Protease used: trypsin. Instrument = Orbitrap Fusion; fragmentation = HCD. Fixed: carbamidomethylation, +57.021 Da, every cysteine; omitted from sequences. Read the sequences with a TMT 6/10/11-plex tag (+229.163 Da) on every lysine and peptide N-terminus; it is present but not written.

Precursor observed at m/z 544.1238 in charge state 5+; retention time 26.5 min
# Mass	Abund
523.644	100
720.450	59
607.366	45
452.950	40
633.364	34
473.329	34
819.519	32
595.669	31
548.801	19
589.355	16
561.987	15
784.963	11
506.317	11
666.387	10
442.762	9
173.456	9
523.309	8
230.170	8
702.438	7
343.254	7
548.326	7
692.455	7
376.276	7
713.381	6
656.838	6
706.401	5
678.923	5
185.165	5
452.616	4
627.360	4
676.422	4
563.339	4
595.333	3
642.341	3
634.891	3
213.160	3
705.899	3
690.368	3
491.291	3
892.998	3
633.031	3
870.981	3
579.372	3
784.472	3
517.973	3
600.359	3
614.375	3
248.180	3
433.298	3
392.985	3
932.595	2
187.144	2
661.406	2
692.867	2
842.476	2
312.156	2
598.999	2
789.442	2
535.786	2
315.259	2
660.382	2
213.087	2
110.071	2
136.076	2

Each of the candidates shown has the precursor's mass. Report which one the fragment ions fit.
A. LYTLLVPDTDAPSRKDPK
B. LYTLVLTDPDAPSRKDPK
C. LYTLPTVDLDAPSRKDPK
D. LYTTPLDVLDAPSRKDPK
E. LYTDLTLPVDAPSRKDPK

Selected: B, LYTLVLTDPDAPSRKDPK. Matches among the b and y ions: 13 for A, 19 for B, 11 for C, 9 for D and 8 for E.

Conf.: near certain, 99%
Annotation: immonium Y at 136.076 | int LV-CO at 185.165 | int DP at 213.087 | int LV at 213.160 | tag ion at 230.170 | a1+ at 315.259 | b1+ at 343.254 | y1+ at 376.276 | y8+++ at 452.950 | y2+ at 473.329 | y9+++ at 491.291 | b2+ at 506.317 | y10+++ at 523.644 | y11+++ at 561.987 | a3+ at 579.372 | b3-H2O+ at 589.355 | y12+++ at 595.669 | b3+ at 607.366 | y13+++ at 633.364 | y7-NH3++ at 634.891 | y14+++ at 666.387 | y8++ at 678.923 | a4+ at 692.455 | b4-H2O+ at 702.438 | b4+ at 720.450 | y10++ at 784.963 | b5+ at 819.519 | y11++ at 842.476 | y12++ at 892.998 | b6+ at 932.595